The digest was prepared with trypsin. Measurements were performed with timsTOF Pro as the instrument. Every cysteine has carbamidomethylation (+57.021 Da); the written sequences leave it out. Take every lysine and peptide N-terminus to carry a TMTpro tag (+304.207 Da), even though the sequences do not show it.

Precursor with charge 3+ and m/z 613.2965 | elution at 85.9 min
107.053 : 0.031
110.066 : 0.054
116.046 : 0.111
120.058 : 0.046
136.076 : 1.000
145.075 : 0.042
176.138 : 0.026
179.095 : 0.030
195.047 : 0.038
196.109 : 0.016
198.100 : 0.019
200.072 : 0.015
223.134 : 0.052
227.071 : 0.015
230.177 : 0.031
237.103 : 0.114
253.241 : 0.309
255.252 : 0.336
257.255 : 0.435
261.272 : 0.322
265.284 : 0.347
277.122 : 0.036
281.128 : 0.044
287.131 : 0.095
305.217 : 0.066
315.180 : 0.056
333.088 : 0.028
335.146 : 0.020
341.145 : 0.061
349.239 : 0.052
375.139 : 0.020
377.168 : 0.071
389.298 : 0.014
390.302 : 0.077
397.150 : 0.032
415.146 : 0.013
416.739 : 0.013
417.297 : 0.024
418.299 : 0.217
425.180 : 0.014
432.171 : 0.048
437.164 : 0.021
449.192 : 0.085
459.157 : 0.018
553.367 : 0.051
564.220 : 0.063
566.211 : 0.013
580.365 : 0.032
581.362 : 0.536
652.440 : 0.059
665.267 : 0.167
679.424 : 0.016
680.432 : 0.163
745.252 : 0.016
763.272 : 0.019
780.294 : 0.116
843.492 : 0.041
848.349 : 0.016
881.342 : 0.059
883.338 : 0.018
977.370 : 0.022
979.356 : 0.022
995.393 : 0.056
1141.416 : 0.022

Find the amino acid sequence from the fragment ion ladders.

The neutral mass of the precursor (m/z 613.2965, 3+) is 1836.868 Da.

Reading from the C-terminal end, the y series starts at water plus a proton (19.018):
y2 335.146: +316.128 = a gap consistent with C(+57.02) + R
y3 449.192: +114.046 = N
y4 564.220: +115.028 = D
y5 665.267: +101.047 = T
y6 780.294: +115.027 = D
y7 881.342: +101.048 = T
y8 995.393: +114.051 = N
Delta (MH+ - last y): 842.48 = residues not identified by this step

b ions read from the N-terminal end; the starting point is a proton (1.007):
b1 418.299: +417.292 = L/I with the terminal +304.21
b2 581.362: +163.063 = Y
b3 680.432: +99.070 = V
b4 843.492: +163.060 = Y

That gives LYVYNTDTDN<gap 316.128>; these steps do not settle the rest. Any L could be I.

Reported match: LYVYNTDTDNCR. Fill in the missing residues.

316.128 Da is C[+57.0215]R, whose residues add up to 316.132.
Calculated mass 1836.864 Da; observed 1836.868 Da.

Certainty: 0.99
Marked peaks: y2 = 335.146 | y3 = 449.192 | y4 = 564.220 | y5 = 665.267 | y6 = 780.294 | y7 = 881.342 | y8 = 995.393 | b1 = 418.299 | b2 = 581.362 | b3 = 680.432 | b4 = 843.492 | y3-NH3 = 432.171 | y6-NH3 = 763.272 | y8-H2O = 977.370 | y9-NH3 = 1141.416 | a1 = 390.302 | a2 = 553.367 | a3 = 652.440 | Imm-Y = 136.076 | intact tag = 305.217